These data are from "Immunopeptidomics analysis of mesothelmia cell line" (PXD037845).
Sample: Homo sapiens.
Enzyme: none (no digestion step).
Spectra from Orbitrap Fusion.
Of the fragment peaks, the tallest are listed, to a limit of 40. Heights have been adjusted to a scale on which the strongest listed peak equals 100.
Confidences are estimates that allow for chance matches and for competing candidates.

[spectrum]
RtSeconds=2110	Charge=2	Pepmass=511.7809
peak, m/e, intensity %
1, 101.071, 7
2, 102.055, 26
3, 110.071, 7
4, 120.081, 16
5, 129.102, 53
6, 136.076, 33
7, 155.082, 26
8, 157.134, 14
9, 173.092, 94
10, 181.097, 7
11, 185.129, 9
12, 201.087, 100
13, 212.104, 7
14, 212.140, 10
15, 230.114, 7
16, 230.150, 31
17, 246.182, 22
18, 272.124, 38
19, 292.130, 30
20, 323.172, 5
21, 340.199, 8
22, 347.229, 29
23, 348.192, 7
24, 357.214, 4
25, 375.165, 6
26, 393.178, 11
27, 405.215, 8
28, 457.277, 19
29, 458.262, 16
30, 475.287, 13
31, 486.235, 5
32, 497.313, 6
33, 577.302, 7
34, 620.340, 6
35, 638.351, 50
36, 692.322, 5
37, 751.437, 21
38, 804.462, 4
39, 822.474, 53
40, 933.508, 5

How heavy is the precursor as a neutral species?
Taking the proton mass 1.00728 off the m/z and then multiplying by 2 gives 1021.547 Da.

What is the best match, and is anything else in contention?
AEALYQTKV
Confidence: confident

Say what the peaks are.
mz,ion
246.182,y2
347.229,y3
475.287,y4
638.351,y5
751.437,y6
822.474,y7
201.087,b2
272.124,b3
457.277,y4-H2O
458.262,y4-NH3
620.340,y5-H2O
804.462,y7-H2O
933.508,y8-H2O
173.092,a2
157.134,internal AL-CO
185.129,internal AL
212.104,internal QT-H2O
212.140,internal TK-H2O
230.114,internal QT
230.150,internal TK
292.130,internal YQ
348.192,internal ALY
375.165,internal YQT-H2O
393.178,internal YQT
405.215,internal LYQ
101.071,imm(Q)
102.055,imm(E)
136.076,imm(Y)

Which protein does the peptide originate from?
Keratin, type II cytoskeletal 4 (KRT4, P19013), residues 326 to 334.

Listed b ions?
b2 and b3.

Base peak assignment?
Ion b2 is the peak at m/z 201.087: the first 2 residues (AE), charge 1+.